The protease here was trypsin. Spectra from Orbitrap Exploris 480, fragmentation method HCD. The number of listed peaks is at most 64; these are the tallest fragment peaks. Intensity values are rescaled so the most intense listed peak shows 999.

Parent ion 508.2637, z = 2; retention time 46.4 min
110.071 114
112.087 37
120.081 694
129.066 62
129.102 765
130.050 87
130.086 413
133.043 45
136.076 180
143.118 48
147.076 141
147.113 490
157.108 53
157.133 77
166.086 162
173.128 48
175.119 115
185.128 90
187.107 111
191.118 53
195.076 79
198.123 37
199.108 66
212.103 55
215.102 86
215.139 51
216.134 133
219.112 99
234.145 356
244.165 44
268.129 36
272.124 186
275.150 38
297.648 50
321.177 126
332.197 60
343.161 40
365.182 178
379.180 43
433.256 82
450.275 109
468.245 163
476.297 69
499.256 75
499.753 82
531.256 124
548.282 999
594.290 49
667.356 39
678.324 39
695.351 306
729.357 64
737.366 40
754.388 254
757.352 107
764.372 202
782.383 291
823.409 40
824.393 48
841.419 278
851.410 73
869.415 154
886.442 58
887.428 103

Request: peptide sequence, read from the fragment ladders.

The precursor has m/z 508.2637 and charge 2+, which gives a neutral mass of 1014.513 Da.

Reading the y ions from the C-terminus, with water plus a proton (19.018) as the start:
y1 147.113: +128.095 = K
y2 234.145: +87.032 = S
y3 321.177: +87.032 = S
y4 468.245: +147.068 = F
How far from the last y ion to MH+? 547.28 = an unread stretch

b ions, from the N-terminus, starting at a proton (1.007):
b? 433.256: +432.249 = an unread stretch
b? 548.282: +115.026 = D
b? 695.351: +147.069 = F
b? 782.383: +87.032 = S
b? 869.415: +87.032 = S
MH+ minus water minus the last b ion: 128.09 = K

These steps get as far as (432.249 Da)DFSSK, leaving the gaps open.

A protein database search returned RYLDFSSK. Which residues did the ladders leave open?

RYL weighs 432.249, for the gap of 432.249.
Total: 1014.513 Da calculated, 1014.513 Da from the precursor.

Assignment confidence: 0.99
Peaks accounted for: 112.087 [imm(R-NH3)], 120.081 [imm(F)], 129.102 [y1-H2O], 130.086 [y1-NH3], 136.076 [imm(Y)], 147.113 [y1], 216.134 [y2-H2O], 234.145 [y2], 321.177 [y3], 433.256 [b3], 468.245 [y4], 499.256 [precursor-H2O++], 499.753 [precursor-NH3++], 531.256 [b4-NH3], 548.282 [b4], 667.356 [a5], 678.324 [b5-NH3], 695.351 [b5], 754.388 [a6], 764.372 [b6-H2O], 782.383 [b6], 841.419 [a7], 851.410 [b7-H2O], 869.415 [b7]